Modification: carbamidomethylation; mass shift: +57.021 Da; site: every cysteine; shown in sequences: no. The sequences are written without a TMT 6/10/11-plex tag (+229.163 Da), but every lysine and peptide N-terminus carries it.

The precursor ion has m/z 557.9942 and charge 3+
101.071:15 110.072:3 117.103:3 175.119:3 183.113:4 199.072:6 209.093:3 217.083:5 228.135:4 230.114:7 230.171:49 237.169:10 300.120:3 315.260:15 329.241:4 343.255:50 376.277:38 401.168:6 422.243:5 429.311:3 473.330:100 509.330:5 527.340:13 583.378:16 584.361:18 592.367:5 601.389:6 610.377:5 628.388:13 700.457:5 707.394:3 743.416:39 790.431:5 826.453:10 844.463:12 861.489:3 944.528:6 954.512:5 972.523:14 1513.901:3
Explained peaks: 376.277 (y1 +K) | 473.330 (y2 +P) | 237.169 (y2 2+) | 601.389 (y3 +Q) | 700.457 (y4 +V) | 343.255 (b1 +I) | 527.340 (b3 +PS) | 628.388 (b4 +T) | 743.416 (b5 +D) | 844.463 (b6 +T) | 972.523 (b7 +Q) | 583.378 (y3-H2O) | 584.361 (y3-NH3) | 509.330 (b3-H2O) | 610.377 (b4-H2O) | 826.453 (b6-H2O) | 954.512 (b7-H2O) | 315.260 (a1) | 944.528 (a7) | 199.072 (int. TD-H2O) | 217.083 (int. TD) | 228.135 (int. QV) | 230.114 (int. TQ) | 401.168 (int. PSTD) | 101.071 (immonium Q) | 230.171 (intact tag)
Peptide call: IPSTDTQVQPK, probability 0.99
Modified residues: only the fixed ones
Formula: C68[13C]8H128N16[15N]2O23
Theoretical neutral mass: 1670.9609 Da
Explained intensity: 90%
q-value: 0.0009
Protein's organism: Homo sapiens
Order not fixed by the main ion series: P2-S3

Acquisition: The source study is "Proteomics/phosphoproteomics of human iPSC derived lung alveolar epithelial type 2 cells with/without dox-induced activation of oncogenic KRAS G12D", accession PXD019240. The sample material stems from Homo sapiens. Sample conditions: strain: iPSC line with NKX2-1 GFP and SFTPC tdTomato reporters; material: iPSC-derived alveolar epithelial type 2 cells; genotype: doxycycline-inducible KRAS G12D in AAVS1; extract: whole proteome; tmt mix: doxycycline vs vehicle. Protease for the digest: trypsin. Spectra were acquired on Q Exactive HF-X. The peak lists were processed by MaxQuant, which moves fragments of known charge to their 1+ m/z.